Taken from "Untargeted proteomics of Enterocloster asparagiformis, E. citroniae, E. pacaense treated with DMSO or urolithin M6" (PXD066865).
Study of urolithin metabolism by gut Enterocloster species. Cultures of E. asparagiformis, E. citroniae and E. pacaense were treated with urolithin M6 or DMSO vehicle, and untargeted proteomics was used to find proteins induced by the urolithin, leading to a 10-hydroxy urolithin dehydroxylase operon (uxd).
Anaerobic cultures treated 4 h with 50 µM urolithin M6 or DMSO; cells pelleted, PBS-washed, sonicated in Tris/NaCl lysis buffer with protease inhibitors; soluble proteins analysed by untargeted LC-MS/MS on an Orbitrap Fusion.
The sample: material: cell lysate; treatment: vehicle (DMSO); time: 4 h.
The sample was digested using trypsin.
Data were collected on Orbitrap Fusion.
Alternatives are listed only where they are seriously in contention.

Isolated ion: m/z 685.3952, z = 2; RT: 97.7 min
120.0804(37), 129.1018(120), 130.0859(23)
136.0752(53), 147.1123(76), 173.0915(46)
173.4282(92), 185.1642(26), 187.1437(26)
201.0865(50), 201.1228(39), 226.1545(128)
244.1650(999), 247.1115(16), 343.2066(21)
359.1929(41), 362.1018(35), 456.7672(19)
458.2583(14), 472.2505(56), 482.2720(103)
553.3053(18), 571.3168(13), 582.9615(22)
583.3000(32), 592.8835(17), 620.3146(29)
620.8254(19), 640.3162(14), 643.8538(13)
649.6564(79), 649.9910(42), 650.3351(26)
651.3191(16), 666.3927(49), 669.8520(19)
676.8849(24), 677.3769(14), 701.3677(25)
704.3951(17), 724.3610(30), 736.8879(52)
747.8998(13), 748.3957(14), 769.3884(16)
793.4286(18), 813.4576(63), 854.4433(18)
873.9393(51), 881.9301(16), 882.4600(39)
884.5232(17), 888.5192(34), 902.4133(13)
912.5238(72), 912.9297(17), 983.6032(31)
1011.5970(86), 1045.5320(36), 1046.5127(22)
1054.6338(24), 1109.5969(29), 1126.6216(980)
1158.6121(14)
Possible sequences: {"RLPDAIFVVDPK": "confident"}
PTMs: none | Formula: C64H104N16O17 | Mass error: -0.5 ppm | Intensity explained: 70% | Backbone bonds with an ion: 8 of 11 | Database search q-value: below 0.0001 | Protein match: Small ribosomal subunit protein uS2 (rpsB, C0D9G4) | Neutral mass: 1368.776 Da | Residues whose order the peaks leave open: R1-D4
Annotated peaks:
120.0804(37) [imm F], 129.1018(120) [y1-H2O], 130.0859(23) [y1-NH3]
136.0752(53) [n/a], 147.1123(76) [y1], 173.0915(46) [n/a]
173.4282(92) [n/a], 185.1642(26) [n/a], 187.1437(26) [n/a]
201.0865(50) [n/a], 201.1228(39) [n/a], 226.1545(128) [y2-H2O]
244.1650(999) [y2], 247.1115(16) [n/a], 343.2066(21) [n/a]
359.1929(41) [y3], 362.1018(35) [n/a], 456.7672(19) [b8(2+)]
458.2583(14) [y4], 472.2505(56) [n/a], 482.2720(103) [b4]
553.3053(18) [b5], 571.3168(13) [n/a], 582.9615(22) [n/a]
583.3000(32) [n/a], 592.8835(17) [n/a], 620.3146(29) [n/a]
620.8254(19) [n/a], 640.3162(14) [n/a], 643.8538(13) [n/a]
649.6564(79) [n/a], 649.9910(42) [n/a], 650.3351(26) [n/a]
651.3191(16) [n/a], 666.3927(49) [b6], 669.8520(19) [n/a]
676.8849(24) [parent-NH3(2+)], 677.3769(14) [n/a], 701.3677(25) [n/a]
704.3951(17) [y6], 724.3610(30) [n/a], 736.8879(52) [n/a]
747.8998(13) [n/a], 748.3957(14) [n/a], 769.3884(16) [n/a]
793.4286(18) [n/a], 813.4576(63) [b7], 854.4433(18) [n/a]
873.9393(51) [n/a], 881.9301(16) [n/a], 882.4600(39) [n/a]
884.5232(17) [n/a], 888.5192(34) [y8], 902.4133(13) [n/a]
912.5238(72) [b8], 912.9297(17) [n/a], 983.6032(31) [a9]
1011.5970(86) [b9], 1045.5320(36) [n/a], 1046.5127(22) [n/a]
1054.6338(24) [n/a], 1109.5969(29) [b10-NH3], 1126.6216(980) [b10]
1158.6121(14) [n/a]